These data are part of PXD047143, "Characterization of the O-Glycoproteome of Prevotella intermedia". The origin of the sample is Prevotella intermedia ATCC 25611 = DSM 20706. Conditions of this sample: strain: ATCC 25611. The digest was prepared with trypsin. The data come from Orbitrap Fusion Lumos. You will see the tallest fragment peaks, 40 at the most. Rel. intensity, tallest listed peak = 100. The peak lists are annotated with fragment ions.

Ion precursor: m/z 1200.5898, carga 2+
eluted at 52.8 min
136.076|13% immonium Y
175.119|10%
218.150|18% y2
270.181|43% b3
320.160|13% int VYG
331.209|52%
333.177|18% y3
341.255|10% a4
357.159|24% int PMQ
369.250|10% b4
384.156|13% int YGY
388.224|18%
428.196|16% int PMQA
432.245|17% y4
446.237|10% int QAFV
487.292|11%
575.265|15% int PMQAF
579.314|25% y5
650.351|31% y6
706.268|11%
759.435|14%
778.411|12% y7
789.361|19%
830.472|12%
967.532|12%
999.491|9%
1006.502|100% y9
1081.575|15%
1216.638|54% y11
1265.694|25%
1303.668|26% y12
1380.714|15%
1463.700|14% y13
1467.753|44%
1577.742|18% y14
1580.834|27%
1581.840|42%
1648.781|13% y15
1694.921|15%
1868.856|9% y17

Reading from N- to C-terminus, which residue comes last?
That is lysine (K).

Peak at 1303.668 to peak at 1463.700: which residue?
Measured gap 160.032 versus residue mass 160.031: a match to cysteine (C) with carbamidomethylation.

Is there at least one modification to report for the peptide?
Yes, it is modified: carbamidomethylation on C10.

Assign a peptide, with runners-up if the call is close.
VGIVYGYANC(+57.02)SPLPMQAFVDAK (99%)

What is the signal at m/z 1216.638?
m/z 1216.638, ion y11, the last 11 residues (PLPMQAFVDAK), charge 1+.

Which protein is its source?
L-asparaginase 2 (CTM50_07170, A0A2D3NBT0), residues 239 to 260; it is shared, with other genes numbering 9.

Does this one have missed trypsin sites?
No site was missed.